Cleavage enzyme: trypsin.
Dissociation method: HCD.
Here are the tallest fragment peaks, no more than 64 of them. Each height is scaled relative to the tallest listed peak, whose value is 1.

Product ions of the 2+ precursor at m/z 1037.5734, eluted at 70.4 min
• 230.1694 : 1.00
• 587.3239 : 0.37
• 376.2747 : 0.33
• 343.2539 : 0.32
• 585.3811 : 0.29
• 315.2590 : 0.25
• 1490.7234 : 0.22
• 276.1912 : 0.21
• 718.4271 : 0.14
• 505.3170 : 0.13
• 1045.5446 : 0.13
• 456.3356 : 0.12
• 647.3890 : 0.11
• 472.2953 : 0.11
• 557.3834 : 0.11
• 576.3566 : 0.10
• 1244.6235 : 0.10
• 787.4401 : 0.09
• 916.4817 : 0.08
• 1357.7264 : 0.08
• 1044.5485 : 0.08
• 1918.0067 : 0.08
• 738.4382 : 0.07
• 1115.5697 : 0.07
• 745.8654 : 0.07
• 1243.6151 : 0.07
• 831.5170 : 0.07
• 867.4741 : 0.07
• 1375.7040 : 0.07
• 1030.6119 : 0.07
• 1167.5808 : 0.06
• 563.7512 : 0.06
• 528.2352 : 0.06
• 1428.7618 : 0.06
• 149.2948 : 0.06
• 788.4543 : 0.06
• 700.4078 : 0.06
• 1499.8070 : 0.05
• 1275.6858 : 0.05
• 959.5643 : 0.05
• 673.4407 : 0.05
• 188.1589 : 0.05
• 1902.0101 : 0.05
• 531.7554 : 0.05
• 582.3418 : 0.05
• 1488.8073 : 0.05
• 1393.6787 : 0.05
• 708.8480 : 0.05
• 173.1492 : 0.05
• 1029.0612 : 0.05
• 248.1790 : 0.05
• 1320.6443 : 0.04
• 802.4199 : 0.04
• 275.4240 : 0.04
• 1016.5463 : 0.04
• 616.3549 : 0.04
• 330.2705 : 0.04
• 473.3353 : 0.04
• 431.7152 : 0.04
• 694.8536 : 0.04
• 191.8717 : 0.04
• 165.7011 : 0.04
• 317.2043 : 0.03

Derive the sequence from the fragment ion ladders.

Precursor m/z = 1037.5734, charge = 2+, neutral mass = 2073.132 Da.

y series, C-terminal residue first, counted from water plus a proton (19.018):
y1 376.2747: +357.2569 = K(+229.16)
y2 505.3170: +129.0423 = E
y3 576.3566: +71.0396 = A
y4 647.3890: +71.0324 = A
y5 718.4271: +71.0381 = A
y6 831.5170: +113.0899 = L/I
y7 959.5643: +128.0473 = Q
y8 1030.6119: +71.0476 = A
Gap between the last y ion and the whole peptide (MH+): 1043.53 = a gap, left open

From the N-terminus, the b series, with one proton (1.007) as its origin:
b1 343.2539: +342.2466 = L/I with the terminal +229.16
b2 472.2953: +129.0414 = E
b3 587.3239: +115.0286 = D
b4 700.4078: +113.0839 = L/I
b5 787.4401: +87.0323 = S
b7 1044.5485: +257.1084 = a gap, perhaps A + W, or E + Q
b8 1115.5697: +71.0212 = A
b9 1243.6151: +128.0454 = Q

What the steps support is (+229.16)-LEDLS<257.1084>AQLAAAEK(+229.16); they leave the rest open. L is written for L/I.

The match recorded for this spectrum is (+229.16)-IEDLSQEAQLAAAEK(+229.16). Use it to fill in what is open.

257.1084 = QE (calculated 257.101)
Its calculated mass is 2073.136 Da, and the precursor gives 2073.132.

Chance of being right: 0.99
Matched peaks: 230.1694 intact tag, 315.2590 a1+, 343.2539 b1+, 376.2747 y1+, 472.2953 b2+, 505.3170 y2+, 576.3566 y3+, 587.3239 b3+, 647.3890 y4+, 700.4078 b4+, 718.4271 y5+, 787.4401 b5+, 831.5170 y6+, 959.5643 y7+, 1016.5463 a7+, 1029.0612 parent-NH3++, 1030.6119 y8+, 1044.5485 b7+, 1115.5697 b8+, 1243.6151 b9+, 1244.6235 b9+ M+1, 1357.7264 y11-NH3+